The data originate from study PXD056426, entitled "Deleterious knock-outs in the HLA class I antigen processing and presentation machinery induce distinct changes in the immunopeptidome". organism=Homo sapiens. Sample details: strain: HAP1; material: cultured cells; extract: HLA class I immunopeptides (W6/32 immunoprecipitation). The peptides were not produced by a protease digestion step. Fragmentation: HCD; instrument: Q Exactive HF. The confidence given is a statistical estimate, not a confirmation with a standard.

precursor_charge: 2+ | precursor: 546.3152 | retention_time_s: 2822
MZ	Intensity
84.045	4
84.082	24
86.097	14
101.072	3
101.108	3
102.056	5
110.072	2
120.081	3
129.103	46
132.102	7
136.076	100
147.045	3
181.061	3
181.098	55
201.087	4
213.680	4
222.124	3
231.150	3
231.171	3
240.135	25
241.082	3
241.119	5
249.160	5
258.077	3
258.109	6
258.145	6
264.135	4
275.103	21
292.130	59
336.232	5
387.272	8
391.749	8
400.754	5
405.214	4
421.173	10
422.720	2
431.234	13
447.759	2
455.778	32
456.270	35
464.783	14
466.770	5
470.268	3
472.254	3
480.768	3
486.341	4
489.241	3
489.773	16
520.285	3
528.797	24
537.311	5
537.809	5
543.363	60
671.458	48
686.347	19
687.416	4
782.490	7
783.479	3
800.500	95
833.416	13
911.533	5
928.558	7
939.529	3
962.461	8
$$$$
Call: YQEKGVRVL, confident, 99%
Modifications: none; Calculated mass: 1090.6135 Da; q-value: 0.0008; Precursor neutral mass: 1090.616 Da
Ion assignments: 132.102 y1; 231.171 y2; 387.272 y3; 486.341 y4; 543.363 y5; 671.458 y6; 336.232 y6^2; 800.500 y7; 400.754 y7^2; 928.558 y8; 464.783 y8^2; 292.130 b2; 421.173 b3; 431.234 b7^2; 480.768 b8^2; 782.490 y7-H2O; 783.479 y7-NH3; 391.749 y7-H2O^2; 911.533 y8-NH3; 455.778 y8-H2O^2; 456.270 y8-NH3^2; 275.103 b2-NH3; 422.720 b7-NH3^2; 472.254 b8-NH3^2; 264.135 a2; 537.311 prec-H2O^2; 240.135 EK-H2O internal; 258.109 QE internal; 258.145 EK internal; 84.045 imm(E-H2O); 84.082 imm(K-NH3); 86.097 imm(L/I); 101.072 imm(Q); 101.108 imm(K); 102.056 imm(E); 136.076 imm(Y); 537.809 prec-H2O^2 iso1